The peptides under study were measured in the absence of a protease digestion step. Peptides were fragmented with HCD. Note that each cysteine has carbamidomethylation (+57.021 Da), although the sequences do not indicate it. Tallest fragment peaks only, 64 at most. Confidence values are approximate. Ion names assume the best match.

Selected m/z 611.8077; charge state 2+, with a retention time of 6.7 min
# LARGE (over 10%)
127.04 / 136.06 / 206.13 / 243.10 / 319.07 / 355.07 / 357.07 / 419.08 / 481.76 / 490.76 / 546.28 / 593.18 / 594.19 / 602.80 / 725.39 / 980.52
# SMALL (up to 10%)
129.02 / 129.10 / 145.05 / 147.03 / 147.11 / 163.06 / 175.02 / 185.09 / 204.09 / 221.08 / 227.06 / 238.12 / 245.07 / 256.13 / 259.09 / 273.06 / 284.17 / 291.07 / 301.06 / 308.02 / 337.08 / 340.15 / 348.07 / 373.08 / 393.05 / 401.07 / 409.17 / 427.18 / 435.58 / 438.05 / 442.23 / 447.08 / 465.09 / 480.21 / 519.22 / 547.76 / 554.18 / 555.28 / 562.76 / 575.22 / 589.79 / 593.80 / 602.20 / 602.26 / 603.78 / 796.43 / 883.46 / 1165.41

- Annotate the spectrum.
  {"y1-H2O": 129.10, "y1": 147.11, "int PS": 185.09, "int PSA-H2O": 238.12, "b2": 243.10, "int PSA": 256.13, "y2": 284.17, "b3": 340.15, "b4-H2O": 409.17, "b4": 427.18, "int PESK": 442.23, "b5-H2O": 480.21, "y9-H2O²⁺": 481.76, "y9²⁺": 490.76, "y10-H2O²⁺": 546.28, "y10²⁺": 555.28, "parent-H2O²⁺": 602.80, "y6": 725.39, "y7": 796.43, "y8": 883.46, "y9": 980.52}

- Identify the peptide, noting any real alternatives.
  #1 (+42.01)-AEPSAPESKHK, 99%

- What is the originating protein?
  Dolichyl-diphosphooligosaccharide--protein glycosyltransferase subunit STT3B (STT3B, Q8TCJ2), residues 2 to 12.

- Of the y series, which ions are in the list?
  y1, y2, y6, y7, y8, y9 and y10.

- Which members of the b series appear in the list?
  b2, b3 and b4.